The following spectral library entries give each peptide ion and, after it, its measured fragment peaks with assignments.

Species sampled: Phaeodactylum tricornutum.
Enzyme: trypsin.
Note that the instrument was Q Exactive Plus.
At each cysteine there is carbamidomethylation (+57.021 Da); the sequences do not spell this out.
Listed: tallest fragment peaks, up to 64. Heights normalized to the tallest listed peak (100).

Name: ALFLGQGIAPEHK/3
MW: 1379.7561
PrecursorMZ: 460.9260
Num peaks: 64
101.071 10 immonium Q
110.071 20 immonium H
120.081 100 immonium F
127.086 4
129.065 3
129.102 15 y_1-18
130.086 8 y_1-17
136.075 8
141.065 3
143.117 8 int. LG-28
147.112 12 y_1
156.076 6
157.133 80 a_2
159.091 4
169.060 6
171.112 7 int. LG
171.148 4
173.128 10
175.086 3
175.118 7
185.128 24 b_2
186.087 11 int. GQ
201.123 4
218.149 4
230.112 3
233.164 45 int. LF-28
235.107 17
242.149 3 int. GIA
243.108 7 int. GQG
254.148 3
261.159 18 int. LF
266.160 12 y_2-18
267.108 4 int. EH
284.171 28 y_2
287.174 3
299.170 5 int. LGQ
311.170 5
318.180 4 int. FLG
329.181 3
331.233 3
332.195 7 b_3
356.191 3 int. LGQG
362.178 3
364.160 7 int. PEH
382.169 4
395.202 4 y_3-18
413.214 3 y_3
431.230 4 y_8-18^2+
431.726 3 y_8-17^2+
435.197 4 int. APEH
451.227 4
453.208 3
492.254 5 y_4-18
510.265 43 y_4
563.292 4 y_5-18
581.302 30 y_5
623.322 3
659.406 7
694.386 4 y_6
721.372 3
751.406 22 y_7
862.441 3 y_8-17
919.458 3 y_9-17
936.486 16 y_9
ID confidence: secure, 99%